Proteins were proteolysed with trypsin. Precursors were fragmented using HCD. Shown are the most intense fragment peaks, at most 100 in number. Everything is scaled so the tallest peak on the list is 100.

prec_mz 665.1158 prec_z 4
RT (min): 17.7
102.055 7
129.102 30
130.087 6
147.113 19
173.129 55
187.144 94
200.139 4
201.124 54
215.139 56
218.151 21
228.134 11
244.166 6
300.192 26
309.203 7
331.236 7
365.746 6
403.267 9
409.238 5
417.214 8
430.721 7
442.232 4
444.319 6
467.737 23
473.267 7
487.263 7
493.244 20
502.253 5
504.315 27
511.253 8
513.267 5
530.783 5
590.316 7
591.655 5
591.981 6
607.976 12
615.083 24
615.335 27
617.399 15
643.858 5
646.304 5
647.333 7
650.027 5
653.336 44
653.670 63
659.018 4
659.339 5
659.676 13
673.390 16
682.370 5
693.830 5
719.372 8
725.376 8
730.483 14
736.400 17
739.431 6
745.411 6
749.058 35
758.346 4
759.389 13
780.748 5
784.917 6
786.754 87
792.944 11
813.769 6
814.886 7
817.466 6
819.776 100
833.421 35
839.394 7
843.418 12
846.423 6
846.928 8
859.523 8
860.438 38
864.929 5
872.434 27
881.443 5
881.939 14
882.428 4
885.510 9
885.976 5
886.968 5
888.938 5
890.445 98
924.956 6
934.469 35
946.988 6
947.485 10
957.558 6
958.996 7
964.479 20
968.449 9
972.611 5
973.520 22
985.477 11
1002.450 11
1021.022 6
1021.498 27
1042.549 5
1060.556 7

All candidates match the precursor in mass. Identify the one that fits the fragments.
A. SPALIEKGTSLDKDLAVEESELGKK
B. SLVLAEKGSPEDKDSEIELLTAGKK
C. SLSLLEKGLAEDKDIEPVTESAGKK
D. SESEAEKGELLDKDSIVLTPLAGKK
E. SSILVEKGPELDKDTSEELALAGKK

SLVLAEKGSPEDKDSEIELLTAGKK, listed as B. b and y ions with a match: 5 for A, 23 for B, 4 for C, 2 for D and 4 for E.

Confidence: confident, 99%
Peaks accounted for: y1 at 147.11, y4 at 403.27, y5 at 504.32, y6 at 617.40, y6++ at 309.20, y7 at 730.48, y7++ at 365.75, y7+++ at 244.17, y8 at 859.52, y9 at 972.61, y16++ at 886.97, y18++ at 959.00, y19+++ at 682.37, y20+++ at 725.38, y21+++ at 749.06, y22+++ at 786.75, y22++++ at 590.32, y23+++ at 819.78, y23++++ at 615.08, b2 at 201.12, b3 at 300.19, b9 at 885.51, b16++ at 843.42, b18++ at 964.48, b19++ at 1021.02, y1-H2O at 129.10, y1-NH3 at 130.09, a2 at 173.13, E immonium at 102.06, y23++++ iso1 at 615.34